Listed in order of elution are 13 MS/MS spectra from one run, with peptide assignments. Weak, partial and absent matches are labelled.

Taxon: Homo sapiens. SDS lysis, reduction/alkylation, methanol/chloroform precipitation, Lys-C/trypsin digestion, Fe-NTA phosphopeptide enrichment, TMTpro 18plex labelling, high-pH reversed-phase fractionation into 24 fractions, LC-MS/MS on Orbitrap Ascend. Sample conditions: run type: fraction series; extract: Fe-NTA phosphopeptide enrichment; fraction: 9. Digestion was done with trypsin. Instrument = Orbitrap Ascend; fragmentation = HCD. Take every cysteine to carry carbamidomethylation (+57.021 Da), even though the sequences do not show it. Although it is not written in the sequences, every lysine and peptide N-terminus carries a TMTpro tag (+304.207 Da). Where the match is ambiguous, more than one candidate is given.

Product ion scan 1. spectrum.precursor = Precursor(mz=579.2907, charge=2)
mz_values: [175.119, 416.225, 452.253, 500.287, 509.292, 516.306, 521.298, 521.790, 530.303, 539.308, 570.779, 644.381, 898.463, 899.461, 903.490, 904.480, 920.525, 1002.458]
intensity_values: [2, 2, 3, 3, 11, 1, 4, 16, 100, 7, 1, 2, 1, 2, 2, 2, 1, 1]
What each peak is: 530.303 is parent-H3PO4(2+); 416.225 is y4; 644.381 is b3-H3PO4; 175.119 is y1; 570.779 is parent-NH3(2+)
Peptide candidates:
1. RNS[Phospho]GPSR [90%]
Calculated mass: 1156.5675 Da
Precursor mass error: -0.5 ppm
Bonds covered: 2 of 6

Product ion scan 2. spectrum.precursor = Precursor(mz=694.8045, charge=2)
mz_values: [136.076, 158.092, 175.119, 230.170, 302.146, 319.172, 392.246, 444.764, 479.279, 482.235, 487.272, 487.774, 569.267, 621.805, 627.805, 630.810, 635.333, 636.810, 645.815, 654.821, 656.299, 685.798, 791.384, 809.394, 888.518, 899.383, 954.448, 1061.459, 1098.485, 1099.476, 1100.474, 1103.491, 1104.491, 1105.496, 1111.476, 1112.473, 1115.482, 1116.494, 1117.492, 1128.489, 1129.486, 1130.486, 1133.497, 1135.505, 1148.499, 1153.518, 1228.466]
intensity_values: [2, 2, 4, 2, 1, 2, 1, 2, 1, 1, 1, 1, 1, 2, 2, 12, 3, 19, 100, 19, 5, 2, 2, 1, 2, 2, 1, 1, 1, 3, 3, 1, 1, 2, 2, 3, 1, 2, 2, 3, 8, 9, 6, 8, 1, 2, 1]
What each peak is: 645.815 is parent-H3PO4(2+); 656.299 is y6; 175.119 is y1; 635.333 is b4-H3PO4; 136.076 is Y immonium; 158.092 is y1-NH3; 899.383 is y9-H3PO4; 685.798 is parent-H2O(2+); 319.172 is y3; 392.246 is b1; 302.146 is y3-NH3; 482.235 is y4; 569.267 is y5; 479.279 is b2; 809.394 is b6-H3PO4
Peptide candidates:
1. SSSS[Phospho]SSYGSR [50%]
2. SSS[Phospho]SSSYGSR [50%]
The fragments leave the site open.

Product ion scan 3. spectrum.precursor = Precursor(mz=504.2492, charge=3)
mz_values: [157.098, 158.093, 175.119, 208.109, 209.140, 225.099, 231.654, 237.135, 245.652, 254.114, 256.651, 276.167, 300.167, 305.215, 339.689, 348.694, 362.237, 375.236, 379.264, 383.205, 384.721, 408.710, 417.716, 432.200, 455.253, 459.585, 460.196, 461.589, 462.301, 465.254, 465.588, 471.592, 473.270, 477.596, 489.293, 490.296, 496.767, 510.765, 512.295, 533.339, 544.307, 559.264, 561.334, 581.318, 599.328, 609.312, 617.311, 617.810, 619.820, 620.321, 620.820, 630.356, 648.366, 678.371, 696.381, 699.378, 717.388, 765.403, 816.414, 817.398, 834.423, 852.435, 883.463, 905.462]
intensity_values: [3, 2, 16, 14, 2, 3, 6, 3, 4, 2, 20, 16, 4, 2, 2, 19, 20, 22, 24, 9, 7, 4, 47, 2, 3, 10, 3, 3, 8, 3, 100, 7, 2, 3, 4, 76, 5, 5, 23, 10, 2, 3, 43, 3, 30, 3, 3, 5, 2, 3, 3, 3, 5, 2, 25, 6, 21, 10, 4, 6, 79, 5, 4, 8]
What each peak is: 490.296 is b2; 561.334 is b3; 599.328 is y5; 696.381 is y6; 512.295 is y4; 375.236 is y3; 717.388 is b5-H3PO4; 256.651 is y4(2+); 362.237 is b1; 348.694 is y6(2+); 175.119 is y1; 276.167 is y2; 765.403 is y7-H3PO4; 533.339 is a3; 383.205 is y7-H3PO4(2+); 462.301 is a2; 471.592 is parent-H3PO4(3+); 648.366 is b4; 852.435 is y8-H3PO4; 300.167 is y5(2+); 581.318 is y5-H2O; 237.135 is internal HV; 225.099 is internal SH; 630.356 is b4-H2O; 158.093 is y1-NH3; 305.215 is cleaved tag; 209.140 is internal HV-CO; 544.307 is b3-NH3; 339.689 is y6-H2O(2+); 678.371 is y6-H2O; 473.270 is b2-NH3
Peptide candidates:
1. GQASS[Phospho]PSHVTR [99%]
Calculated mass: 1509.7262 Da
Precursor mass error: -0.3 ppm
Bonds covered: 10 of 10

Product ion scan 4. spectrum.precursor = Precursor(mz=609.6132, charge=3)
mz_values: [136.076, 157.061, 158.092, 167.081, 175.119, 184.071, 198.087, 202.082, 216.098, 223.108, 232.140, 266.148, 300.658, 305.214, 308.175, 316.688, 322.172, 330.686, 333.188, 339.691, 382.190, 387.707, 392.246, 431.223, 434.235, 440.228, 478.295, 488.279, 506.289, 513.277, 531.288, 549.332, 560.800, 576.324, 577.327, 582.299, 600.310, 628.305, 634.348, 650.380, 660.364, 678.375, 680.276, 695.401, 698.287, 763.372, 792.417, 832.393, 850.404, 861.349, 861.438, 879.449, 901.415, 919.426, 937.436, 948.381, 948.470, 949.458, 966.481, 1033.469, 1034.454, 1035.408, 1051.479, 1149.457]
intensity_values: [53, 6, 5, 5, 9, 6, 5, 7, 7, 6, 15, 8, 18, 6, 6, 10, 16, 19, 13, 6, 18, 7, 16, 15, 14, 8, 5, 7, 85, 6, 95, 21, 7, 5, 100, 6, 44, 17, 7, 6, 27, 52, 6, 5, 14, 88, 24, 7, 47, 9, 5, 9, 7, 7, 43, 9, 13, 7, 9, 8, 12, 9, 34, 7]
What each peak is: 577.327 is b3; 531.288 is y5; 763.372 is y7-H3PO4; 506.289 is b2; 136.076 is Y immonium; 678.375 is b4; 850.404 is y8-H3PO4; 600.310 is y6-H3PO4; 937.436 is y9-H3PO4; 1051.479 is y10-H3PO4; 660.364 is b4-H2O; 792.417 is b5; 549.332 is a3; 382.190 is y7-H3PO4(2+); 300.658 is y6-H3PO4(2+); 392.246 is b1; 232.140 is y2; 434.235 is y4; 698.287 is y6; 333.188 is y3; 948.470 is b7-H2O; 1035.408 is y9; 175.119 is y1; 948.381 is y8; 966.481 is b7; 879.449 is b6; 861.349 is y7; 266.148 is y5(2+); 949.458 is b7-NH3; 202.082 is internal NS; 216.098 is internal TN; 1149.457 is y10; 488.279 is b2-H2O; 650.380 is a4; 680.276 is y6-H2O; 513.277 is y5-H2O; 184.071 is internal NS-H2O; 305.214 is cleaved tag; 861.438 is b6-H2O; 478.295 is a2; 158.092 is y1-NH3; 198.087 is internal TN-H2O
Peptide candidates:
1. SNATNSSYS[Phospho]PTTGR [99%]
Calculated mass: 1825.8168 Da
Precursor mass error: +0.5 ppm
Bonds covered: 13 of 13

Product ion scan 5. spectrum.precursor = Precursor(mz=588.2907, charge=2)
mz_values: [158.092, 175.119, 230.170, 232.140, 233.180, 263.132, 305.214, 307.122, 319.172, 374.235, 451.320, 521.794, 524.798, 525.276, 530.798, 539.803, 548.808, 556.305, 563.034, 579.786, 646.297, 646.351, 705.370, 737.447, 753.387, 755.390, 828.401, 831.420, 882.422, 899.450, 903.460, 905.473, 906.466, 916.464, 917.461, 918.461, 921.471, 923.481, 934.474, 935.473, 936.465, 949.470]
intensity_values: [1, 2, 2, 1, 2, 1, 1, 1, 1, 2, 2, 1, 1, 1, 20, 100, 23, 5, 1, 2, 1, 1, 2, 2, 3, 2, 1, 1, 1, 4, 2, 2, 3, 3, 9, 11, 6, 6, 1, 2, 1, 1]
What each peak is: 175.119 is y1; 579.786 is parent-NH3(2+); 305.214 is cleaved tag; 646.351 is b4-H3PO4; 232.140 is y2; 158.092 is y1-NH3; 319.172 is y3
Peptide candidates:
1. S[Phospho]SGQLSGR [75%]
2. SS[Phospho]GQLSGR [15%]
The fragments leave the site open.

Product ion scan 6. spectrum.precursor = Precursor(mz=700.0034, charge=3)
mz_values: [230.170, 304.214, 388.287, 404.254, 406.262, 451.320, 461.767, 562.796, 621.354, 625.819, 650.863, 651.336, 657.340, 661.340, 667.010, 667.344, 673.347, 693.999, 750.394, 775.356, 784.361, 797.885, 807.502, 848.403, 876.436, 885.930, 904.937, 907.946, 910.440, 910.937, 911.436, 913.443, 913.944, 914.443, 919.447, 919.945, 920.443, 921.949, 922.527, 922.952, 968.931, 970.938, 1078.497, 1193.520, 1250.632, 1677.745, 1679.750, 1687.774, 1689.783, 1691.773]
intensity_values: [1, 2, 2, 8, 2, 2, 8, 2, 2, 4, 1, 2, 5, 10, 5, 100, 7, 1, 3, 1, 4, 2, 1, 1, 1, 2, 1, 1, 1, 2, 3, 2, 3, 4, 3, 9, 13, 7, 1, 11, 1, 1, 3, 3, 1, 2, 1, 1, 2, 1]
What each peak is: 667.344 is parent-H3PO4(3+); 461.767 is y5(2+); 404.254 is y4(2+); 625.819 is y9-H3PO4(2+); 750.394 is b4; 1078.497 is b8-H3PO4; 1193.520 is b9-H3PO4; 797.885 is y12-H3PO4(2+); 562.796 is y7(2+); 451.320 is y1; 304.214 is y2(2+); 406.262 is b1; 621.354 is b3; 807.502 is y4; 876.436 is b6-H3PO4; 1250.632 is y9-H3PO4; 775.356 is b12-H3PO4(2+); 693.999 is parent-H2O(3+); 922.527 is y5
Peptide candidates:
1. TSQEGS[Phospho]SDDAERK [95%]
Calculated mass: 2096.9873 Da
Precursor mass error: +0.5 ppm
Bonds covered: 8 of 12

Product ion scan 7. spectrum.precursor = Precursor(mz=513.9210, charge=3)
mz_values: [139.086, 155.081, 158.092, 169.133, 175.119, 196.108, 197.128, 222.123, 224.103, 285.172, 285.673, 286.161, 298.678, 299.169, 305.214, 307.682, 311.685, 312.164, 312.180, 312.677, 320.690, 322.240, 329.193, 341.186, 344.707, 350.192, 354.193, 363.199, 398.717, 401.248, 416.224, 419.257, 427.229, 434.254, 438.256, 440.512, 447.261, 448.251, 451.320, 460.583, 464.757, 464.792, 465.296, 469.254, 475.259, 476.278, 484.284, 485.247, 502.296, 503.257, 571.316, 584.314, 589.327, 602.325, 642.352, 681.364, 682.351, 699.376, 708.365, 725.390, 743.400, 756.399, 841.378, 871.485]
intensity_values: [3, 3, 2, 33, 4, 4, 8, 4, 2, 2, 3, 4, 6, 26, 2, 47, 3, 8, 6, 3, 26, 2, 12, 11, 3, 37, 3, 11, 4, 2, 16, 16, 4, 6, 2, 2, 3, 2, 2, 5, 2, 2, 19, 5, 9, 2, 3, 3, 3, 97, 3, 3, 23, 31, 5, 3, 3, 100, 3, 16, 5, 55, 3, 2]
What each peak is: 699.376 is y7; 503.257 is y5; 756.399 is y8; 350.192 is y7(2+); 169.133 is internal PV-CO; 602.325 is y6; 589.327 is b3-H3PO4; 416.224 is y4; 419.257 is b1; 329.193 is y3; 341.186 is y7-H2O(2+); 197.128 is internal PV; 312.164 is y3-NH3; 743.400 is b5-H3PO4; 427.229 is y9(2+); 175.119 is y1; 155.081 is internal PG; 584.314 is y6-H2O; 682.351 is y7-NH3; 681.364 is y7-H2O; 502.296 is b2-H2O; 841.378 is b5; 485.247 is y5-H2O; 305.214 is cleaved tag; 158.092 is y1-NH3
Peptide candidates:
1. NTS[Phospho]PGPVSSPGR [70%]
2. NT[Phospho]SPGPVSSPGR [25%]
The fragments leave the site open.

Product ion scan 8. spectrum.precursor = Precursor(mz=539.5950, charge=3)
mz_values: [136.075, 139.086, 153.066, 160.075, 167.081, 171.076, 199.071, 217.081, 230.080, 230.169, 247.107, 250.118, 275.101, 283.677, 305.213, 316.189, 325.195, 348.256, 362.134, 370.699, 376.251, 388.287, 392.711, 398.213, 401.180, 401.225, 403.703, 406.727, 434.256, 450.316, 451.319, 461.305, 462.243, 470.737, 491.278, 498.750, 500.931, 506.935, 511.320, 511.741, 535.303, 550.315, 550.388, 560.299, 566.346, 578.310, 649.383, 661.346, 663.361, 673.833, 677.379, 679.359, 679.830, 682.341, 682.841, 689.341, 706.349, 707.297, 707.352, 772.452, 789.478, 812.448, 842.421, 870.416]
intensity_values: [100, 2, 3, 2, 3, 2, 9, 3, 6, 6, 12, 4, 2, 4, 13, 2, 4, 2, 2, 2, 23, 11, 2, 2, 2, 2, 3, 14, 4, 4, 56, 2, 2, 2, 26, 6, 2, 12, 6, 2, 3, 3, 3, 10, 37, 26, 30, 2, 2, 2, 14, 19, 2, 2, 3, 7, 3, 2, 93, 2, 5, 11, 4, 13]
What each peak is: 136.075 is Y immonium; 707.352 is b4; 451.319 is y1; 566.346 is y2; 649.383 is y3-H3PO4; 578.310 is b3; 491.278 is b2; 376.251 is b1; 679.359 is a4; 406.727 is y4-H3PO4(2+); 870.416 is b5; 305.213 is cleaved tag; 506.935 is parent-H3PO4(3+); 812.448 is y4-H3PO4; 560.299 is b3-H2O; 199.071 is internal SE-H2O; 689.341 is b4-H2O; 325.195 is y3-H3PO4(2+); 283.677 is y2(2+); 842.421 is a5; 217.081 is internal SE; 550.315 is a3; 348.256 is a1
Peptide candidates:
1. ADSEYT[Phospho]DK [99%]
Calculated mass: 1615.7628 Da
Precursor mass error: +0.2 ppm
Bonds covered: 7 of 7

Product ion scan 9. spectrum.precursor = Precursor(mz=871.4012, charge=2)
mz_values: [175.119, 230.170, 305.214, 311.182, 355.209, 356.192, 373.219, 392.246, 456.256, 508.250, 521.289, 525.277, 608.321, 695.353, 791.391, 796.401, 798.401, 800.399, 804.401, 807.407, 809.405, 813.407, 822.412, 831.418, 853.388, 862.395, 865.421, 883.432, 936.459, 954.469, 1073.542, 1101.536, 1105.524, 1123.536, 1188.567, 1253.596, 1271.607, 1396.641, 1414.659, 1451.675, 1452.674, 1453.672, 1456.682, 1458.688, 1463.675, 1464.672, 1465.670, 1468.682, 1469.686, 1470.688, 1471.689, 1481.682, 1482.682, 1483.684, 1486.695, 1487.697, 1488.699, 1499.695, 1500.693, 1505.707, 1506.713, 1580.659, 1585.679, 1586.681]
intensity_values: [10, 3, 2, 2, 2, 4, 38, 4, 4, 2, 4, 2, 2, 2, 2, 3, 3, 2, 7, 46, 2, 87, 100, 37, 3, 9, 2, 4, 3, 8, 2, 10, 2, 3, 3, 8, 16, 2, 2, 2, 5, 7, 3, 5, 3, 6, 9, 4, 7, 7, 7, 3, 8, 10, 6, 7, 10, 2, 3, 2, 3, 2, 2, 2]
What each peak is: 822.412 is parent-H3PO4(2+); 373.219 is y3; 1271.607 is b10-H3PO4; 175.119 is y1; 1101.536 is b8; 862.395 is parent-H2O(2+); 954.469 is b7; 883.432 is b6; 456.256 is y4-H3PO4; 521.289 is b2; 392.246 is b1; 356.192 is y3-NH3; 796.401 is b5; 936.459 is b7-H2O; 1123.536 is y11-H3PO4; 1188.567 is b9; 355.209 is y3-H2O; 695.353 is b4; 305.214 is cleaved tag; 608.321 is b3; 1073.542 is a8; 865.421 is b6-H2O
Peptide candidates:
1. SESSTSAFST[Phospho]PTR [99%]
Calculated mass: 1740.7892 Da
Precursor mass error: -0.8 ppm
Bonds covered: 11 of 12

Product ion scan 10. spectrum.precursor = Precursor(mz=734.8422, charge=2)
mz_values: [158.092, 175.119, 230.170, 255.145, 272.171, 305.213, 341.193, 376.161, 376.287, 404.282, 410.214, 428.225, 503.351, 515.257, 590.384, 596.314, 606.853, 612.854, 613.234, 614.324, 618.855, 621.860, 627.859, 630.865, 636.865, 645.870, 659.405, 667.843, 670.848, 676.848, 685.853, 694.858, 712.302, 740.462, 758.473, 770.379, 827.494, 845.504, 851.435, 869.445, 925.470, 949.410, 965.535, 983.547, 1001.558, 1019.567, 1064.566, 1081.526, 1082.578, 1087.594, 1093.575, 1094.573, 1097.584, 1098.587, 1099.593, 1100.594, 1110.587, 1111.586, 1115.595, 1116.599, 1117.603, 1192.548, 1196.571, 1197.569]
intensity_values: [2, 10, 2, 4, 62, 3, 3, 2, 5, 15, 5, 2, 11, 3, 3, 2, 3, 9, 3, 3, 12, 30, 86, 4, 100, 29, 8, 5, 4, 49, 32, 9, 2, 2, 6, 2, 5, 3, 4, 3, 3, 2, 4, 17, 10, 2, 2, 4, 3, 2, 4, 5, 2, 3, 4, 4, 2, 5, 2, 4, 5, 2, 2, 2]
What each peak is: 272.171 is y2; 685.853 is parent-H3PO4(2+); 404.282 is b1; 503.351 is b2; 175.119 is y1; 659.405 is b4-H3PO4; 758.473 is b5-H3PO4; 376.287 is a1; 255.145 is y2-NH3; 614.324 is y6-H3PO4; 590.384 is b3; 925.470 is b6-H2O; 515.257 is y5-H3PO4; 845.504 is b6-H3PO4; 305.213 is cleaved tag; 613.234 is y5; 341.193 is y3-H3PO4; 712.302 is y6; 158.092 is y1-NH3; 428.225 is y4-H3PO4
Peptide candidates:
1. VVSS[Phospho]VSSS[Phospho]PR [95%]
Calculated mass: 1467.6696 Da
Precursor mass error: +0.1 ppm
Bonds covered: 7 of 9

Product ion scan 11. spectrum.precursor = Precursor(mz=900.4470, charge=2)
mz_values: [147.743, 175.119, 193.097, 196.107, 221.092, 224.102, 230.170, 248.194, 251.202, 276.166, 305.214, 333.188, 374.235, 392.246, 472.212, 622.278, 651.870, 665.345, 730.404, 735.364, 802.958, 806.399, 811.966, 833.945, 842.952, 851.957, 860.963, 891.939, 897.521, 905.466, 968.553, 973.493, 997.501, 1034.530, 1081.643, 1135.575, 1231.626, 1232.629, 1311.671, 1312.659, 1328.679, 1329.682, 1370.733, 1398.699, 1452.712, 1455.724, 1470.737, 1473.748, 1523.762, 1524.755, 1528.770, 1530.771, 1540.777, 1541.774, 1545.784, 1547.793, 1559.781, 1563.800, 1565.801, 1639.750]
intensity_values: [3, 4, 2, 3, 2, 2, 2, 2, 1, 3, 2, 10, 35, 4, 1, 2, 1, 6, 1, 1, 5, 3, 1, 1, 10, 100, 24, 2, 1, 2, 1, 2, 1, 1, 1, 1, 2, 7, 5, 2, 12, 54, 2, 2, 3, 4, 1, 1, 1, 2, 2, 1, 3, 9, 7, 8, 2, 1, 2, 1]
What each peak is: 1328.679 is y13; 333.188 is y3; 175.119 is y1; 806.399 is y8; 891.939 is parent-NH3(2+); 305.214 is cleaved tag; 622.278 is y6; 1231.626 is y12; 905.466 is y9; 472.212 is b1; 735.364 is y7
Peptide candidates:
1. S[Phospho]PPTQVAISSDSAR [90%]
Calculated mass: 1798.8787 Da
Precursor mass error: +0.4 ppm
Bonds covered: 8 of 13

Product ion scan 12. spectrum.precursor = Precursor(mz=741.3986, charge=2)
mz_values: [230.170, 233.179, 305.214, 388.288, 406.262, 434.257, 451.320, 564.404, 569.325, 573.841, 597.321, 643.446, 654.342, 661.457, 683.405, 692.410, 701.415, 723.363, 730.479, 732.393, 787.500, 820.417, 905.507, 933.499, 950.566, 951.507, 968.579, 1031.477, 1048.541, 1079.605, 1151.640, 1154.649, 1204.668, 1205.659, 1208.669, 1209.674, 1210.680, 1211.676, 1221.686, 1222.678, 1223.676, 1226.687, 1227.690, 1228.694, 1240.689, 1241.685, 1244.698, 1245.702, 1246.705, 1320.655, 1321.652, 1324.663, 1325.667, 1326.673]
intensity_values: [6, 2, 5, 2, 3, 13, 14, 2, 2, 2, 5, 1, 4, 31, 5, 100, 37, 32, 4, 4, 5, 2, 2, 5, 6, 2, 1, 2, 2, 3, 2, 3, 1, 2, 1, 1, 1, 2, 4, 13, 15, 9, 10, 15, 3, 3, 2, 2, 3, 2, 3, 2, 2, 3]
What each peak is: 692.410 is parent-H3PO4(2+); 723.363 is b4-H3PO4; 661.457 is y3; 451.320 is y1; 434.257 is b1; 950.566 is y6-H3PO4; 787.500 is y5-H3PO4; 597.321 is b2; 305.214 is cleaved tag; 933.499 is b6-H3PO4; 654.342 is b3; 732.393 is parent-H2O(2+); 730.479 is y4-H3PO4; 406.262 is a1; 1031.477 is b6; 820.417 is b5-H3PO4; 564.404 is y2; 569.325 is a2; 1048.541 is y6; 643.446 is y3-H2O
Peptide candidates:
1. EYGS[Phospho]PLK [99%]
Calculated mass: 1480.7824 Da
Precursor mass error: +0.2 ppm
Bonds covered: 6 of 6

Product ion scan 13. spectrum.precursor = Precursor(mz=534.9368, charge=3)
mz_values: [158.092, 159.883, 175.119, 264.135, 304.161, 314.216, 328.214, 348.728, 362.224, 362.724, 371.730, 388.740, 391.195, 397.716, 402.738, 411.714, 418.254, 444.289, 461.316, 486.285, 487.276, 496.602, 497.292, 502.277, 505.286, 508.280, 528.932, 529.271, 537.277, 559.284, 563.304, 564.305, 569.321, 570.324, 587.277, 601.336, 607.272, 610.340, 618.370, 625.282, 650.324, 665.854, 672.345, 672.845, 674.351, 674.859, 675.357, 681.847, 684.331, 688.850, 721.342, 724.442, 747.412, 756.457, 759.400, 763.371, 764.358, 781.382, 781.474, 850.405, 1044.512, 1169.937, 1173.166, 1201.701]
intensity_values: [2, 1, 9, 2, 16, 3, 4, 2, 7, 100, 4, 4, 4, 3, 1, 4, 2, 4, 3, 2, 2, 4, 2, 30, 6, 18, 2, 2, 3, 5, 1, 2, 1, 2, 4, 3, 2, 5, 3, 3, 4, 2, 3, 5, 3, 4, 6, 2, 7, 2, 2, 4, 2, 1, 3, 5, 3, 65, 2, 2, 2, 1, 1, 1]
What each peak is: 362.724 is b4-H3PO4(2+); 781.382 is y7; 502.277 is parent-H3PO4(3+); 304.161 is y2; 175.119 is y1; 684.331 is y6; 763.371 is y7-H2O; 411.714 is b4(2+); 328.214 is b3(2+); 724.442 is b4-H3PO4; 650.324 is b9(2+); 587.277 is y5; 391.195 is y7(2+); 601.336 is b9-H3PO4(2+); 537.277 is b7(2+); 764.358 is y7-NH3; 461.316 is b1; 1044.512 is y10-H3PO4; 158.092 is y1-NH3; 529.271 is parent-H2O(3+) iso1; 528.932 is parent-H2O(3+); 665.854 is b10-H3PO4(2+); 607.272 is internal PPGPEE; 850.405 is y8-H3PO4
Peptide candidates:
1. RPPS[Phospho]PPGPEER [99%]
Calculated mass: 1601.7888 Da
Precursor mass error: -0.1 ppm
Bonds covered: 8 of 10